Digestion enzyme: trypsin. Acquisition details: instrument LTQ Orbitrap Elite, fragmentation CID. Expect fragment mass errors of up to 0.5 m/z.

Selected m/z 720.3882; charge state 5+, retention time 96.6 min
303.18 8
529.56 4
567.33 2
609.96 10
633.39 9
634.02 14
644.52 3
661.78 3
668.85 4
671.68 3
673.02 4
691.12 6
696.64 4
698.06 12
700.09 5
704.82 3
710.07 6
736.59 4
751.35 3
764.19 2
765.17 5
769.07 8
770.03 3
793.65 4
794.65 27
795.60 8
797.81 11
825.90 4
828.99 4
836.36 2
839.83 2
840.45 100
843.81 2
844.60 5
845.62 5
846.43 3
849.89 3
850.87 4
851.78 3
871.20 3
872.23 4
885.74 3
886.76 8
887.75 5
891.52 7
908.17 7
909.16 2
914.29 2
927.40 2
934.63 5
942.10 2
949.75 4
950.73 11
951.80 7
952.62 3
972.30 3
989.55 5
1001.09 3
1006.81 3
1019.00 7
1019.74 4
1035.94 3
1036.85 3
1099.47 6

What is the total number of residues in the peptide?
Its length is 32 residues.

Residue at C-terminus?
R, that is, arginine.

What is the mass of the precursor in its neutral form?
It comes to 3596.905 Da, via (m/z − 1.00728) × 5.

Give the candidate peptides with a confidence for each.
LKGLDASIEHDIVHGLQALPSRIEQMLSQDKR, probability 99%

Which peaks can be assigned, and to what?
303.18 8 y2
529.56 4 ?
567.33 2 ?
609.96 10 b17^3
633.39 9 y5
634.02 14 ?
644.52 3 ?
661.78 3 ?
668.85 4 ?
671.68 3 ?
673.02 4 ?
691.12 6 ?
696.64 4 ?
698.06 12 ?
700.09 5 ?
704.82 3 ?
710.07 6 ?
736.59 4 ?
751.35 3 ?
764.19 2 ?
765.17 5 ?
769.07 8 ?
770.03 3 ?
793.65 4 ?
794.65 27 y13^2
795.60 8 ?
797.81 11 ?
825.90 4 ?
828.99 4 ?
836.36 2 ?
839.83 2 ?
840.45 100 ?
843.81 2 ?
844.60 5 ?
845.62 5 ?
846.43 3 ?
849.89 3 ?
850.87 4 ?
851.78 3 ?
871.20 3 ?
872.23 4 ?
885.74 3 ?
886.76 8 ?
887.75 5 ?
891.52 7 ?
908.17 7 ?
909.16 2 ?
914.29 2 ?
927.40 2 b9
934.63 5 ?
942.10 2 ?
949.75 4 ?
950.73 11 y16^2
951.80 7 ?
952.62 3 ?
972.30 3 ?
989.55 5 ?
1001.09 3 ?
1006.81 3 ?
1019.00 7 ?
1019.74 4 ?
1035.94 3 ?
1036.85 3 ?
1099.47 6 ?

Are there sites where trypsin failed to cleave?
It contains 3, located after K2, R22 and K31.

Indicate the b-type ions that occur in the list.
b9 and b17.